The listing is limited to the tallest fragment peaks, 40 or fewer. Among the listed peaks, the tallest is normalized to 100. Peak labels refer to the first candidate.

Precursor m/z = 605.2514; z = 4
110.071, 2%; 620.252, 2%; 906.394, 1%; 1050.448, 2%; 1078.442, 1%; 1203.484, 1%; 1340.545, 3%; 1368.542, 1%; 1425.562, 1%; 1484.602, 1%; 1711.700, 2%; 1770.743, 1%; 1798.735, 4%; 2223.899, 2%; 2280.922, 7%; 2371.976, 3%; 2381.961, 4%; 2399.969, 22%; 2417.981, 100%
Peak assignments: -
Putative peptide: unassigned

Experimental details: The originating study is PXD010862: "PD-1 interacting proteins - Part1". The sample comes from Mus musculus. Recorded for this sample: material: CD4+ effector T cells; extract: Strep-Tactin affinity purification of PD-1 complexes. Enzyme used for proteolysis: trypsin. Instrument for these spectra: Orbitrap Fusion Lumos. The software merged each recognised isotope cluster into one peak at charge 1.